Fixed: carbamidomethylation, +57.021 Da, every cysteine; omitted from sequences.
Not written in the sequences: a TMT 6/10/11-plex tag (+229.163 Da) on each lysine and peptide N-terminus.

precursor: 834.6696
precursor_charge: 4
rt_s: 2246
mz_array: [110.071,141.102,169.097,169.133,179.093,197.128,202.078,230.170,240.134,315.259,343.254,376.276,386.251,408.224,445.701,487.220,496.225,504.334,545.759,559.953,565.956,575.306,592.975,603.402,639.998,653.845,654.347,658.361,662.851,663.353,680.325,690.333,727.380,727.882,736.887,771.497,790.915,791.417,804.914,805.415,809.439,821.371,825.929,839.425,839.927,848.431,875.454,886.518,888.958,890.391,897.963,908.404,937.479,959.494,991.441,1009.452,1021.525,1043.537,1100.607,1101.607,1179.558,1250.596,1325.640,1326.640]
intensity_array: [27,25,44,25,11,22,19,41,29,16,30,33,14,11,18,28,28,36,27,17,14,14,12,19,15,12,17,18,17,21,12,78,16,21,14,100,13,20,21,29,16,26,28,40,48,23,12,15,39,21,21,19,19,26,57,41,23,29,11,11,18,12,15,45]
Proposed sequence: DVMDMSTVAAPAPAAPVETASAVDPAVQK with a calcium ion in place of two protons (+37.947 Da) (unlocalised)
Confidence: probable, 90%
Source protein: BON domain-containing protein (EU348_04810, A0A411DJK4); Location: 80-108; Precursor neutral mass: 3334.649 Da
Interpreted peaks:
- y1, 376.276
- y2, 504.334
- y3, 603.402
- y5, 771.497
- y5^2, 386.251
- y6, 886.518
- y14^2, 839.927
- y15^2, 875.454
- y17^2, 959.494
- y19^2, 1043.537
- b3, 575.306
- b4, 690.333
- b5, 821.371
- b6, 908.404
- b7, 1009.452
- b9, 1179.558
- b10, 1250.596
- b6-18, 890.391
- b7-18, 991.441
- int AAP, 240.134
- int PAPAA, 408.224
- whole tag, 230.170

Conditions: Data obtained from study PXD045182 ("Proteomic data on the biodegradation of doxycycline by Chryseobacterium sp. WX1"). The sample was sourced from Chryseobacterium sp. P567. Sample conditions: strain: WX1; material: cells; time: 24 h; medium: doxycycline degradation medium. Digestion was done with trypsin. MS instrument: Orbitrap Exploris 480 | fragmentation: HCD.